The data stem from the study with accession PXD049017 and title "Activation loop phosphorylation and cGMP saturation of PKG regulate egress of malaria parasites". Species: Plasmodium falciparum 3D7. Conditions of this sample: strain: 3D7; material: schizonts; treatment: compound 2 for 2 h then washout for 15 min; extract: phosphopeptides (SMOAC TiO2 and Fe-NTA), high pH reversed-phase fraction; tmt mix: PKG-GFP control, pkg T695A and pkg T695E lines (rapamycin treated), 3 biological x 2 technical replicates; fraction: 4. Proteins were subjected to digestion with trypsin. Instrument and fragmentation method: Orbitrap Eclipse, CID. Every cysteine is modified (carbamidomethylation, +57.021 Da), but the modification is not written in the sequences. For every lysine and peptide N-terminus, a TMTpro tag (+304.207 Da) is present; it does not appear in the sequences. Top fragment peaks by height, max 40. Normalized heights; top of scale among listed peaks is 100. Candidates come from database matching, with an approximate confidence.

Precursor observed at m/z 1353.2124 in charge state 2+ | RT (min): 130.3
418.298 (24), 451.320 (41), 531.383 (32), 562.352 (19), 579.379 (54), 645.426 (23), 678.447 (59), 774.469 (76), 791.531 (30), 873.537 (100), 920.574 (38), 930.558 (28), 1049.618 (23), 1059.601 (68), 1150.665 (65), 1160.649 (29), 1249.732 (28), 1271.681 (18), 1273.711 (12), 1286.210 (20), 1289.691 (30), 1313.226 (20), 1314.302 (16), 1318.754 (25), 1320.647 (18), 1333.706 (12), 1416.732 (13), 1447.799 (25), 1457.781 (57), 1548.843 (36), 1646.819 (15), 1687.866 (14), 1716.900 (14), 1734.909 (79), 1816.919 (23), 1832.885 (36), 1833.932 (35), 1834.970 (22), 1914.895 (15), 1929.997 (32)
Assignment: LINEVGETES(+79.97)VTEEIVQK
ID confidence: 99%
Molecular formula: C102[13C]14H196N23[15N]4O43P
Share of listed intensity explained: 87%
Bonds covered: 17 of 17
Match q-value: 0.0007
Measured neutral mass: 2704.410 Da
Order taken from the database: none
Marked peaks: b1 418.298; y1 451.320; b2 531.383; y2-NH3 562.352; y2 579.379; b3 645.426; y3 678.447; b4 774.469; y4 791.531; b5 873.537; y5 920.574; b6 930.558; y6 1049.618; b7 1059.601; y7 1150.665; b8 1160.649; y8 1249.732; b9-H2O 1271.681; b9 1289.691; y9-H3PO4 1318.754; y9 1416.732; y10-H3PO4 1447.799; b11-H3PO4 1457.781; y11-H3PO4 1548.843; y11 1646.819; b13-H3PO4 1687.866; y13-H3PO4 1734.909; b14-H3PO4 1816.919; y13 1832.885; b14 1914.895; b15-H3PO4 1929.997